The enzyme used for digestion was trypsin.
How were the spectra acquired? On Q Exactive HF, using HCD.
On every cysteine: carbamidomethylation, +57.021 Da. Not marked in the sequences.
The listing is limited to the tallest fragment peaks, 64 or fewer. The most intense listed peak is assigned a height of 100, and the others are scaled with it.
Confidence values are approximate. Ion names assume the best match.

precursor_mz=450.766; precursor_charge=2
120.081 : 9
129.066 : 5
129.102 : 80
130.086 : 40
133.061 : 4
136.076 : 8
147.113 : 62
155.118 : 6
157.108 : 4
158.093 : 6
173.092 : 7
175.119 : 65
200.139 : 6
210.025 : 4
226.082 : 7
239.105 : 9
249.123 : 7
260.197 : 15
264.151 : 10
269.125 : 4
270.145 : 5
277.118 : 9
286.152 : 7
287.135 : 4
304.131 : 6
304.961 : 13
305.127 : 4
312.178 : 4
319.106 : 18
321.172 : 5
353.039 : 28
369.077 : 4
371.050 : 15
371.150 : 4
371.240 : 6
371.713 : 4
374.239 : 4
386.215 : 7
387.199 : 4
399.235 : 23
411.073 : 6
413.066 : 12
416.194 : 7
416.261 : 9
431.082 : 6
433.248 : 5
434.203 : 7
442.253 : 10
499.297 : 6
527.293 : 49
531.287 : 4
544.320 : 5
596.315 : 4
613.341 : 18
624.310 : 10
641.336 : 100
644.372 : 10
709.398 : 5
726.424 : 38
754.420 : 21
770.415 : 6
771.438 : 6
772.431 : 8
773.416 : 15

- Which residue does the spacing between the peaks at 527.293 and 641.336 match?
  With a residue mass of 114.043, asparagine (N) matches the gap of 114.043.

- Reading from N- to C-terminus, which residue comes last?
  That is lysine (K).

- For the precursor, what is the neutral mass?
  899.517 Da, calculated as (m/z − 1.00728) × 2.

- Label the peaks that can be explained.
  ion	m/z
y1 +K	147.113
y2 +L	260.197
y3 +N	374.239
b2 +RE	286.152
b3 +I	399.235
b4 +Q	527.293
b4++	264.151
b5 +N	641.336
b5++	321.172
b6 +L	754.420
y1-H2O	129.102
y1-NH3	130.086
b2-NH3	269.125
b5-NH3	624.310
a3	371.240
a4	499.297
a5	613.341
a6	726.424
parent-NH3++	442.253

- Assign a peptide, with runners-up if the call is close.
  REIQNLK
Chance of being right: 0.99

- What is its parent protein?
  5'-AMP-activated protein kinase catalytic subunit alpha-2 (PRKAA2, P54646), residues 63 to 69; the same sequence is also encoded elsewhere (other genes: 1).

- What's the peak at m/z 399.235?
  m/z: 399.235 | Ion: b3 | Description: the first 3 residues (REI), charge 1+

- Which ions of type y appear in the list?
  y1, y2 and y3.